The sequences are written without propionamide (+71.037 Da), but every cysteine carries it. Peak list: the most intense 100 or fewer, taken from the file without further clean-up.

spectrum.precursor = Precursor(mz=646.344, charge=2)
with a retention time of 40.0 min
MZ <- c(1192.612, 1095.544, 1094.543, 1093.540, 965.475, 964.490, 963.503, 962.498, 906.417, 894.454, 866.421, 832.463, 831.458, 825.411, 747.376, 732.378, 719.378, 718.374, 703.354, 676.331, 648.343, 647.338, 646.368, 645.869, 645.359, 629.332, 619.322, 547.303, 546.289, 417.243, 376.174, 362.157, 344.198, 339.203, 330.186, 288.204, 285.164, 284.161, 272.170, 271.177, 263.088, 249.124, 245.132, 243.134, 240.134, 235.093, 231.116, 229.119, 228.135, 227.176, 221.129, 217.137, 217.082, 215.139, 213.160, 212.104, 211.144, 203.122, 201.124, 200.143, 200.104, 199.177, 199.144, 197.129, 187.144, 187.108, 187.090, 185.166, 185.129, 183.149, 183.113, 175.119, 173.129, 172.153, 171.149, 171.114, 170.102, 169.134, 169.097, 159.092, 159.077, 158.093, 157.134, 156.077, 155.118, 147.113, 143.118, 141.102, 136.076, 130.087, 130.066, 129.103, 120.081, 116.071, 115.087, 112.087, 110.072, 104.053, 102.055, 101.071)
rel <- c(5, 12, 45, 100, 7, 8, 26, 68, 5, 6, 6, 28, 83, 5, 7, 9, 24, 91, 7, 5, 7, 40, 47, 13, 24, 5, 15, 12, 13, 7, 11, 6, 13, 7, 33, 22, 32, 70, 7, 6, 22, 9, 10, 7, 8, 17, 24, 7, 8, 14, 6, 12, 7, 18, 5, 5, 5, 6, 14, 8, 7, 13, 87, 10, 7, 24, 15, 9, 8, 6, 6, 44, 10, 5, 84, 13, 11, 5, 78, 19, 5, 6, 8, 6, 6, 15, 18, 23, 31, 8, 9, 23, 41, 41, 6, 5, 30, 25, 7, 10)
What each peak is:
m/z 175.119: y1
m/z 288.204: y2
m/z 417.243: y3
m/z 546.289: y4
m/z 718.374: y6
m/z 831.458: y7
m/z 962.498: y8
m/z 1093.540: y9
m/z 1192.612: y10
m/z 199.144: b2
m/z 330.186: b3
m/z 158.093: y1-NH3
m/z 271.177: y2-NH3
m/z 629.332: y5-H2O
m/z 171.149: a2
m/z 157.134: internal LA-CO
m/z 185.129: internal LA
m/z 203.122: internal VM-CO
m/z 215.139: internal EL-CO
m/z 217.137: internal ML-CO
m/z 231.116: internal VM
m/z 235.093: internal MM-CO
m/z 243.134: internal EL
m/z 245.132: internal ML
m/z 263.088: internal MM
m/z 362.157: internal VMM
m/z 376.174: internal MML
m/z 102.055: imm. E
m/z 104.053: imm. M
m/z 112.087: imm. R-NH3
m/z 172.153: a2 isotope
m/z 719.378: y6 isotope
m/z 832.463: y7 isotope
m/z 963.503: y8 isotope
m/z 1094.543: y9 isotope
m/z 1095.544: y9 2nd isotope
Sequence: VVMMLATEELR
Match probability: 99%
Not ruled out: -
Modified residues: none
Theoretical neutral mass: 1290.6676 Da
Matched intensity: 51%
Precursor neutral mass: 1290.673 Da
Order not fixed by the main ion series: A6-T7

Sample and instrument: The protease used was trypsin. Spectra were acquired on Q Exactive.